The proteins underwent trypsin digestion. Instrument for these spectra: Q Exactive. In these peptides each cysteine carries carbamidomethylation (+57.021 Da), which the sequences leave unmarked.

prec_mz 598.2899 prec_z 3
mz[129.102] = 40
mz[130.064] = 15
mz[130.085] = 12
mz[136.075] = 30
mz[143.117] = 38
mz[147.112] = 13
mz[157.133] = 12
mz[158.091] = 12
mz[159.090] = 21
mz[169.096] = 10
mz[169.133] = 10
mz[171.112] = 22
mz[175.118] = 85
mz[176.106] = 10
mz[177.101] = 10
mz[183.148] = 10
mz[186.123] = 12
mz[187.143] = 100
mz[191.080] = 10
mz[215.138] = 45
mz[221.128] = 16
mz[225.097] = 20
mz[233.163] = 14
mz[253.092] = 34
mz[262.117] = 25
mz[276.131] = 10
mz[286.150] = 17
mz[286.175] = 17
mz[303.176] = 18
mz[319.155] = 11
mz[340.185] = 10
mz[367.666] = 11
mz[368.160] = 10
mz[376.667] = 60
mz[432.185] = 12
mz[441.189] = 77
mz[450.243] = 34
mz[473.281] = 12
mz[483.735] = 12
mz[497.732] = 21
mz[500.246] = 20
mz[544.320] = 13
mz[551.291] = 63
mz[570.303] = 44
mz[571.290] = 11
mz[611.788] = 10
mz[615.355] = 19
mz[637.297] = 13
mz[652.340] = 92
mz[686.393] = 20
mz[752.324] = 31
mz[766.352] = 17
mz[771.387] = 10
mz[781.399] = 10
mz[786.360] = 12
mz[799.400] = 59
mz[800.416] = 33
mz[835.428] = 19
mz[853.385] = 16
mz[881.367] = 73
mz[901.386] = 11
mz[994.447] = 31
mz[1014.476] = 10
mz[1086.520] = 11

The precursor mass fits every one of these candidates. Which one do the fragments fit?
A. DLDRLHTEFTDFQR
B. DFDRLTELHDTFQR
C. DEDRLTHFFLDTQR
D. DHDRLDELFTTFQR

D, which is DHDRLDELFTTFQR.

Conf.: 99%
Peaks accounted for:
y_1 175.118
y_2 303.176
y_3 450.243
y_4 551.291
y_5 652.340
y_6 799.400
b_2 253.092
b_5 637.297
b_5^2 319.155
b_6 752.324
b_6^2 376.667
b_7 881.367
b_7^2 441.189
b_8 994.447
b_8^2 497.732
y_1-17 158.091
y_2-17 286.150
y_6-18 781.399
b_6-18^2 367.666
b_7-18^2 432.185
a_2 225.097
int FQ 276.131
int DRLD 500.246
Another precursor seems to contribute: TLAVFNVDGTFHAIDNTCVHR (4+), giving b_2 215.138, b_3 286.175, y_6 786.360, y_7 901.386, y_8 1014.476